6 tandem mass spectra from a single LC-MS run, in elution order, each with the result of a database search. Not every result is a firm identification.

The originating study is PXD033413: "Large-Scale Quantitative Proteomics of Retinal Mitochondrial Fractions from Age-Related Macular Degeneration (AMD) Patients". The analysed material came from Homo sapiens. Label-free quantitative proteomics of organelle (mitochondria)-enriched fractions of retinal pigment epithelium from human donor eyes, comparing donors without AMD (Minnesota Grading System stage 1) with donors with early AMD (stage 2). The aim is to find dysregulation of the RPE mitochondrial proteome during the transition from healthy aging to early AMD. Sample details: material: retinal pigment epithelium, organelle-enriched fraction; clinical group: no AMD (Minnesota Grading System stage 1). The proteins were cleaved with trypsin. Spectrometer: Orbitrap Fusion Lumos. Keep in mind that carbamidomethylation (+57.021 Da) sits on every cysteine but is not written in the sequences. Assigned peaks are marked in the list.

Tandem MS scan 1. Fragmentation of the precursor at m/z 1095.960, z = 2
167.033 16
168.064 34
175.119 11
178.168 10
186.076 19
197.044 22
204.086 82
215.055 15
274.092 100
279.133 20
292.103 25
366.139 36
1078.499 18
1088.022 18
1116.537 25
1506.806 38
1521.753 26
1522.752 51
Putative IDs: none found

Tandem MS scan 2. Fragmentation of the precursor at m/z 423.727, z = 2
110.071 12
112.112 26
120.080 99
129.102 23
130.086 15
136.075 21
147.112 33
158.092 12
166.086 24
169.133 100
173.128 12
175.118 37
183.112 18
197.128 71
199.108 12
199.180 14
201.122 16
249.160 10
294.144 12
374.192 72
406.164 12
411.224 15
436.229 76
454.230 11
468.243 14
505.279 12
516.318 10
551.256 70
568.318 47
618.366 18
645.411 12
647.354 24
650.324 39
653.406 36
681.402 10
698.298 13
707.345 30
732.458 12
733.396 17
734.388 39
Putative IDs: no reliable match

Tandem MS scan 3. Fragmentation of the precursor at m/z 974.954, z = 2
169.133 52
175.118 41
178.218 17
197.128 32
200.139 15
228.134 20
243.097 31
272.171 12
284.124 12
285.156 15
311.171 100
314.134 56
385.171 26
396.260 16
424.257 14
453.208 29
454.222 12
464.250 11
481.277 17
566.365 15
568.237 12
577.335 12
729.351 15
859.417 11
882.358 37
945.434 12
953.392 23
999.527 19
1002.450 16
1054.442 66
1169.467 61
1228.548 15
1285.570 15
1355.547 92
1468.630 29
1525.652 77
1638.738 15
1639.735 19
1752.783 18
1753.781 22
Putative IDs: not identified

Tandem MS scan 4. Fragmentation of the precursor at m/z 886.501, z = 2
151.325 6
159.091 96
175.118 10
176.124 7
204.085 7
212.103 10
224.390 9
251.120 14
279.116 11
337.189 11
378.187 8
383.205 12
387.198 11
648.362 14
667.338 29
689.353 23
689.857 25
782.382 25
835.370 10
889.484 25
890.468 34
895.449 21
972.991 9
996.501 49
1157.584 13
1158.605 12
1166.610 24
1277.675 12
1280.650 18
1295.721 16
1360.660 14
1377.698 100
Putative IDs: no peptide assigned

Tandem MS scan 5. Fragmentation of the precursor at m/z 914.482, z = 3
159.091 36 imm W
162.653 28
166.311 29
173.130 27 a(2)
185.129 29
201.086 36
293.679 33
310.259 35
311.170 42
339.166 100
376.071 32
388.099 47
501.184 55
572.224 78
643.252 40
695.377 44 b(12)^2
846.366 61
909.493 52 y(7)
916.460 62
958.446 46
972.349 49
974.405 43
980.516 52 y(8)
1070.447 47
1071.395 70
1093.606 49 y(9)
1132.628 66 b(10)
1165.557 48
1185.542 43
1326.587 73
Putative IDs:
1. SLAYMRPLSIWAMQLALQQQQHK, low, 60%
2. anything else, low, 40%

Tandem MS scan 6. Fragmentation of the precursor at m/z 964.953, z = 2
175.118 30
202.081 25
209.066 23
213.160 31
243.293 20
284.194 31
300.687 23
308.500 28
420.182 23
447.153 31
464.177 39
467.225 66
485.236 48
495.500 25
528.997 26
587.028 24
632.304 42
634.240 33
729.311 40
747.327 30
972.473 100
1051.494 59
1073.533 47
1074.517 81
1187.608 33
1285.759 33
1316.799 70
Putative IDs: unassigned